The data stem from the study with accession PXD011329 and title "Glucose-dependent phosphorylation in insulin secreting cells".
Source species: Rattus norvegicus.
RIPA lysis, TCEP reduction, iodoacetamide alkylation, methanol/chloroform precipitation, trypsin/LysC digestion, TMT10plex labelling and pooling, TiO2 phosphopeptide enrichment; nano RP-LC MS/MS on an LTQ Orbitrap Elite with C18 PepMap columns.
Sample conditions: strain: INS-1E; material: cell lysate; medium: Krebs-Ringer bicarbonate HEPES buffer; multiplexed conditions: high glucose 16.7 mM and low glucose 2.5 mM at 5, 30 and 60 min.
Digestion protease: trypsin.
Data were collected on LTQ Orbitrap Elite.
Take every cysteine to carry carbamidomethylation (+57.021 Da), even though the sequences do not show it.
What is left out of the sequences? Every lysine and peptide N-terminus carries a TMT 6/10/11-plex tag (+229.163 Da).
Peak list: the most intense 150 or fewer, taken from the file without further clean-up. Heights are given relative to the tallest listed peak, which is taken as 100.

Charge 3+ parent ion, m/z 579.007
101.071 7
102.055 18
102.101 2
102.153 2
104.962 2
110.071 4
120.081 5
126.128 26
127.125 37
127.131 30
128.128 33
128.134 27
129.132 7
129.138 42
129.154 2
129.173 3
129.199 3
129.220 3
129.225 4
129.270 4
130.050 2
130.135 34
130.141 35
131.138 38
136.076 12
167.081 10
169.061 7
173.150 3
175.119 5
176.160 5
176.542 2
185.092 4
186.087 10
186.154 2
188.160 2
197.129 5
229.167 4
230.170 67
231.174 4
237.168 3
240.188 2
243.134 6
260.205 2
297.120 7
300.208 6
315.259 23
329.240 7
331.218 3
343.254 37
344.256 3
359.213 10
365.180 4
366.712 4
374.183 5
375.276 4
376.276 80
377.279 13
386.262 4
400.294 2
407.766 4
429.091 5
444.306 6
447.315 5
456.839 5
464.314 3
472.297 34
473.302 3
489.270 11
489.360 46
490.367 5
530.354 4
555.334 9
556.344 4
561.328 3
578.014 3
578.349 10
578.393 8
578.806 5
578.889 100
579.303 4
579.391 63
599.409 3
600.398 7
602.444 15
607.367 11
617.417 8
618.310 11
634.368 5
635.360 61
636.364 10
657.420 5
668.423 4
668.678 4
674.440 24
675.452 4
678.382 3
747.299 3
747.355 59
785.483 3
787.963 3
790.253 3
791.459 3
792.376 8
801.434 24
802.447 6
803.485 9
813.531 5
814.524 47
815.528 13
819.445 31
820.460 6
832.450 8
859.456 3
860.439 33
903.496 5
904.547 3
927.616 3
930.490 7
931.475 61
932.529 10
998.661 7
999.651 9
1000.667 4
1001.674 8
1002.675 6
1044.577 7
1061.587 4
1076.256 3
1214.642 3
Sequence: ELYPSLEGQLK
How sure: almost certain
Modified residues: only the fixed ones; Formula: C74[13C]8H133N15[15N]2O23; Backbone bonds with an ion: 9 of 10; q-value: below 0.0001; Precursor neutral mass: 1733.999 Da; Residues whose order the peaks leave open: P4-S5
Peak annotations: 376.28 is y(1); 230.17 is intact tag; 635.36 is b(3); 489.36 is y(2); 129.14 is tag reporter; 131.14 is tag reporter; 127.13 is tag reporter; 130.14 is tag reporter; 130.14 is tag reporter; 472.30 is b(2); 128.13 is tag reporter; 819.45 is b(5); 127.13 is tag reporter; 128.13 is tag reporter; 126.13 is tag reporter; 801.43 is b(5)-H2O; 674.44 is y(4); 102.06 is imm E; 377.28 is y(1)+i; 136.08 is imm Y; 607.37 is a(3); 359.21 is b(1); 932.53 is b(6); 636.36 is b(3)+i; 803.49 is y(5); 617.42 is y(3); 600.40 is y(3)-NH3; 101.07 is imm Q; 129.13 is tag reporter; 444.31 is a(2); 657.42 is y(4)-NH3; 490.37 is y(2)+i; 231.17 is intact tag+i; 473.30 is b(2)+i; 331.22 is a(1); 599.41 is y(3)-H2O